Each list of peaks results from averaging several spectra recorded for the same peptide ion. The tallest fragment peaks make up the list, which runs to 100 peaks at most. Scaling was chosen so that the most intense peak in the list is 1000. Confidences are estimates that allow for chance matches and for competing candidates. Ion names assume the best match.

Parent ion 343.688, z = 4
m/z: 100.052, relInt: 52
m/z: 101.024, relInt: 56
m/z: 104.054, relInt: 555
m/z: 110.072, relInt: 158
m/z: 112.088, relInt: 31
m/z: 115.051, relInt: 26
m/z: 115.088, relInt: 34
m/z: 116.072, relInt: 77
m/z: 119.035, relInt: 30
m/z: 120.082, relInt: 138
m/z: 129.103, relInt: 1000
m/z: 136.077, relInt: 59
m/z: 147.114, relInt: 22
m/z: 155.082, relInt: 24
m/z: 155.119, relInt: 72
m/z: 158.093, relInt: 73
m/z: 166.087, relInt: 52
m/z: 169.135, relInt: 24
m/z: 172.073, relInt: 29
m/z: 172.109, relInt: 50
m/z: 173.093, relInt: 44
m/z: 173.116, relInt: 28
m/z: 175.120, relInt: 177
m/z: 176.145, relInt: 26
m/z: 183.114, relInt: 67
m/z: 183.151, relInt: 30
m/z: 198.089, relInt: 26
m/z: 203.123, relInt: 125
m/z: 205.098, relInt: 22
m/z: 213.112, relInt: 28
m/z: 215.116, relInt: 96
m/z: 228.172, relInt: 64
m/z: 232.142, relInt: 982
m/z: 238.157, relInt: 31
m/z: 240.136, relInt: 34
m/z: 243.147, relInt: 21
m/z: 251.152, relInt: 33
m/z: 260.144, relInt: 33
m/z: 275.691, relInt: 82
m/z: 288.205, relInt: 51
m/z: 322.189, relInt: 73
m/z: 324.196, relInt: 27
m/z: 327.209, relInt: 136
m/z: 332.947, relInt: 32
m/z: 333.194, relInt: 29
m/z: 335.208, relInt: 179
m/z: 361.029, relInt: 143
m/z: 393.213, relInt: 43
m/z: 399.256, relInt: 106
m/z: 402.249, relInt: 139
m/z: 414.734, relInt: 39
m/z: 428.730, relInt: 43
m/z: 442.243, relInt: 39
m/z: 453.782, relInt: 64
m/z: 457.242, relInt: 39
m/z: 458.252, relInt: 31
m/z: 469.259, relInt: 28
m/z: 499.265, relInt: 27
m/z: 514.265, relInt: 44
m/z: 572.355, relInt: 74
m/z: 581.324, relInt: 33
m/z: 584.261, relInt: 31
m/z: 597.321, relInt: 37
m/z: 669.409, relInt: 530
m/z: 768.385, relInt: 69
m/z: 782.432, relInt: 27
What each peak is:
232.14 y2
104.05 imm(M)
175.12 y1
110.07 imm(H)
120.08 imm(F)
215.12 y2-NH3
322.19 int(ALH)
158.09 y1-NH3
768.39 b7-NH3
514.27 b10++
428.73 b8++
393.21 b7++
457.24 b9++
442.24 y4-NH3
581.32 b5
260.14 b2
112.09 imm(R-NH3)
173.12 y3++
469.26 int(ALHF)
499.27 y5-NH3
Likeliest peptide: MKALHFGAGNIGR - 98%
Mods: none
Molecular formula: C60H98N20O15S
Calculated mass: 1370.7241 Da
Bonds covered: 8 of 12
Protein's organism: Escherichia coli
Order not fixed by the main ion series: M1-K2, A3-H5, F6-G7

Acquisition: The sample derives from Escherichia coli. Fragment ions were generated by HCD.